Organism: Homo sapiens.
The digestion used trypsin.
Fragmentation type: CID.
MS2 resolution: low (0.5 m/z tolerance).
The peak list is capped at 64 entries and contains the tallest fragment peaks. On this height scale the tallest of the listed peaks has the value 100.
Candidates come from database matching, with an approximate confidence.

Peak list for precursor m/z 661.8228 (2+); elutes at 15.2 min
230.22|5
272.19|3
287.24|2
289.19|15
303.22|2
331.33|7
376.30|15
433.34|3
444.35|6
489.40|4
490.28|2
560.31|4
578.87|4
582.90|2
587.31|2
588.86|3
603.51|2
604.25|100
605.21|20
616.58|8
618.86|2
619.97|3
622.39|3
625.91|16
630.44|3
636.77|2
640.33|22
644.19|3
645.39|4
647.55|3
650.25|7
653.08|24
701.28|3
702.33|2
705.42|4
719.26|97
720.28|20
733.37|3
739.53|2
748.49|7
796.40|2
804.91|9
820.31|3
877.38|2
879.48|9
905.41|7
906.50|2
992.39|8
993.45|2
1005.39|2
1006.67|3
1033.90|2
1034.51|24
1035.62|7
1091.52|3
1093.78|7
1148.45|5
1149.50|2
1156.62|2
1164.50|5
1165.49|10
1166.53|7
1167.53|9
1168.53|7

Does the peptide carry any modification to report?
Yes, as follows: a TMT 6/10/11-plex tag on the N-terminus and carbamidomethylation on C3.

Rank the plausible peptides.
(tmt)-TIC(cam)DWEGGR
Certainty: 99%
Other candidates: -

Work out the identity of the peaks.
y3-NH3 272.19, y3 289.19, a1 303.22, b1 331.33, b2 444.35, y5 or b3 604.25, parent-H2O^2 653.08, y6 719.26, y6+i 720.28, a5 877.38, y7 879.48, b5 905.41, b5+i 906.50, y8 992.39, y8+i 993.45, b6 1034.51, b6+i 1035.62, b7 1091.52, b8 1148.45, b8+i 1149.50

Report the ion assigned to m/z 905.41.
That peak, m/z 905.41, is b5: the first 5 residues (TICDW), charge 1+.

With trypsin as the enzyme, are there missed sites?
There are none.

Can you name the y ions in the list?
y3, y6, y7 and y8.

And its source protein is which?
Cytoplasmic FMR1-interacting protein 2 (CYFIP2, Q96F07), residues 516 to 524.